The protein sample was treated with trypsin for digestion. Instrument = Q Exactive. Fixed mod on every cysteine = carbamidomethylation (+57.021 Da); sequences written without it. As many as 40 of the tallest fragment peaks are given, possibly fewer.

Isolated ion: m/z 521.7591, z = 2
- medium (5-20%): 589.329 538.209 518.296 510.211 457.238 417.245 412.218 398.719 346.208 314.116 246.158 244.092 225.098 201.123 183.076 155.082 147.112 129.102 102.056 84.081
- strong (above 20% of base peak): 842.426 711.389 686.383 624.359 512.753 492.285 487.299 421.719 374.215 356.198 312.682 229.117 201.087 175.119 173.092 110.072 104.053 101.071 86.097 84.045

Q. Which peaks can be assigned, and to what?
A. 175.119 y1; 246.158 y2; 374.215 y3; 487.299 y4; 624.359 y5; 312.682 y5²⁺; 711.389 y6; 356.198 y6²⁺; 842.426 y7; 421.719 y7²⁺; 457.238 y8²⁺; 201.087 b2; 183.076 b2-H2O; 314.116 b3-H2O; 538.209 b5-H2O; 102.056 a1; 173.092 a2; 512.753 parent-H2O²⁺; 225.098 SH internal; 84.045 immonium E-H2O; 86.097 immonium L/I; 101.071 immonium Q; 104.053 immonium M; 110.072 immonium H

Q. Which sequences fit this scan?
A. EAMSHIQAR - secure
Probably co-isolated: IDQPATAAQK, 2+, precursor 521.78. Ions: 147.112 y1; 229.117 b2; 346.208 y3; 417.245 y4; 518.296 y5; 589.329 y6; 686.383 y7